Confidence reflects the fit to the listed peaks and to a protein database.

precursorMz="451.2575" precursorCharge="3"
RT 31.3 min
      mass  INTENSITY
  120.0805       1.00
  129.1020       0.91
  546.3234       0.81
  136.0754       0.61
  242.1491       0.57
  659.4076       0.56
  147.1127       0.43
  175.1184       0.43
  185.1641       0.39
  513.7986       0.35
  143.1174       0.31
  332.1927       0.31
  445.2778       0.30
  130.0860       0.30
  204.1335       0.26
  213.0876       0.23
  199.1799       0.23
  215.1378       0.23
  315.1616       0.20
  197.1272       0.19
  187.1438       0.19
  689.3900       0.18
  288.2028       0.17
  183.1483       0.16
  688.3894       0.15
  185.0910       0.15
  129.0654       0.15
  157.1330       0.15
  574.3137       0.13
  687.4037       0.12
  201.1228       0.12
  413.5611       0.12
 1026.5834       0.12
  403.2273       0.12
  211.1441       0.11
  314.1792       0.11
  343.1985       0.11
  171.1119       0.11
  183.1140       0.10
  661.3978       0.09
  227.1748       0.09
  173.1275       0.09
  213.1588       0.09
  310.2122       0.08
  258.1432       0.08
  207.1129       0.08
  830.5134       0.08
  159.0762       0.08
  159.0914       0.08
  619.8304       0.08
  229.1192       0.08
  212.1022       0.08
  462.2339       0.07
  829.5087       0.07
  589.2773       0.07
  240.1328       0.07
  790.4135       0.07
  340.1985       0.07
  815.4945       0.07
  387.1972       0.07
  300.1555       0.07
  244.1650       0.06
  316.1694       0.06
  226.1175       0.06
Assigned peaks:
147.1127: y1
332.1927: y3
445.2778: y4
574.3137: y5
687.4037: y6
815.4945: y7
1026.5834: y9
513.7986: y9(2+)
619.8304: y11(2+)
413.5611: y11(3+)
211.1441: b2
129.1020: y1-H2O
130.0860: y1-NH3
258.1432: y2-NH3
314.1792: y3-H2O
315.1616: y3-NH3
183.1483: a2
300.1555: EIG internal
340.1985: PNK internal
Peptide matches:
  IPDPNKIEIGQK (0.99)
Mods: none | Precursor error: -0.0 ppm
Likely interfering peptide: AGLITIQGK, charge 2, m/z 450.78; its peaks: b2 129.0654, y2 204.1335, b3 242.1491, y5 546.3234, y6 659.4076, y8 829.5087

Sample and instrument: Organism of origin: Arabidopsis thaliana. Cleavage enzyme: trypsin. Instrument = Orbitrap Exploris 480; fragmentation = HCD.